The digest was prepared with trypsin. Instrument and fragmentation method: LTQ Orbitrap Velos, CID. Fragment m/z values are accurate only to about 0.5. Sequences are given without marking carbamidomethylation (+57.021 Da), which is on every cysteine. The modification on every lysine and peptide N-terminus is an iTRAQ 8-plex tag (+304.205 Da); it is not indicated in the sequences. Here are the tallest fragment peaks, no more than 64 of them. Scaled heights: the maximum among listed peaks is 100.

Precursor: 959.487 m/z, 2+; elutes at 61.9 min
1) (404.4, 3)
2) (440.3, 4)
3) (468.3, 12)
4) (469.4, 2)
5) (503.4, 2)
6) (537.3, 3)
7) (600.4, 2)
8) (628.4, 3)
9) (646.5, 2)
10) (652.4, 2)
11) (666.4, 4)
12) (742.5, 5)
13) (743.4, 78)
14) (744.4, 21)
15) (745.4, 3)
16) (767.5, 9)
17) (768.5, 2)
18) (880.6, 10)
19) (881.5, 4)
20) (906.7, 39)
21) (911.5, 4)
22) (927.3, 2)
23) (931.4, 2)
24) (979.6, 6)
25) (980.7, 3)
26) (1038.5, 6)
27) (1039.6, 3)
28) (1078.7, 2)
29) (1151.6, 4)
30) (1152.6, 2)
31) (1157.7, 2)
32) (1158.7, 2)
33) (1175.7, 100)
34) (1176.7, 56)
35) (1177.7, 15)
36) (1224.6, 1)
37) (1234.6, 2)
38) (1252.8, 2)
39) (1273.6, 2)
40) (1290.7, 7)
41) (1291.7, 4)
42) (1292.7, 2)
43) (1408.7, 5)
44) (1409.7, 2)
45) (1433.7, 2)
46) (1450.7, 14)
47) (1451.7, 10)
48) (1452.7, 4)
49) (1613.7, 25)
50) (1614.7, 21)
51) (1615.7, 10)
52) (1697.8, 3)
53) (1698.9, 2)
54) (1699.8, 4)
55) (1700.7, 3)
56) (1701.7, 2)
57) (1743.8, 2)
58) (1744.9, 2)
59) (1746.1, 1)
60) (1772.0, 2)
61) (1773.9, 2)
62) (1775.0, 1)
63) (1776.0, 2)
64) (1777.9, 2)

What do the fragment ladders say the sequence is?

Precursor (2+) at m/z 959.487: neutral mass 1916.959 Da.

Here is the y series, read from the C-terminus and starting from water plus a proton (19.018):
y ion 503.4: +484.4 = an open gap
y ion 666.4: +163.0 = Y
y ion 767.5: +101.1 = T
y ion 880.6: +113.1 = L/I
y ion 979.6: +99.0 = V
y ion 1175.7: +196.1 = a mass that would fit P + V
y ion 1290.7: +115.0 = D
y ion 1450.7: +160.0 = C(+57.02)
Last y ion to whole peptide (MH+): 467.3 = Y with the terminal +304.21

Reading the b ions from the N-terminus, with a proton (1.007) as the start:
b1 468.3: +467.3 = Y with the terminal +304.21
b2 628.4: +160.1 = C(+57.02)
b3 743.4: +115.0 = D
b ion 1038.5: +295.1 = an open gap
b ion 1151.6: +113.1 = L/I
b ion 1252.8: +101.2 = T
b ion 1743.8: +491.0 = an open gap
Step from the last b ion to MH+ less water: 156.2 = R

Joining the ladders at b 1743.8 and y 503.4: 328.2 = an open gap

Together the steps give YCD[196.1 Da]VLTY[328.2 Da]R, with each open stretch written as its mass. L = Leu or Ile.

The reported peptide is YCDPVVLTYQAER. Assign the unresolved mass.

PV weighs 196.121, for the gap of 196.1.
QAE weighs 328.138, for the gap of 328.2.
Its calculated mass is 1916.961 Da, and the precursor gives 1916.959.

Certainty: almost certain, 99%
Ions assigned: {"440.3": "a1", "468.3": "b1", "469.4": "b1 iso1", "503.4": "y4", "600.4": "a2", "628.4": "b2", "666.4": "y5", "743.4": "b3", "744.4": "b3 iso1", "767.5": "y6", "768.5": "y6 iso1", "880.6": "y7", "881.5": "y7 iso1", "911.5": "a5", "979.6": "y8", "980.7": "y8 iso1", "1038.5": "b6", "1039.6": "b6 iso1", "1151.6": "b7", "1152.6": "b7 iso1", "1157.7": "y10-18", "1158.7": "y10-17", "1175.7": "y10", "1176.7": "y10 iso1", "1252.8": "b8", "1290.7": "y11", "1291.7": "y11 iso1", "1450.7": "y12", "1451.7": "y12 iso1", "1743.8": "b12", "1744.9": "b12 iso1"}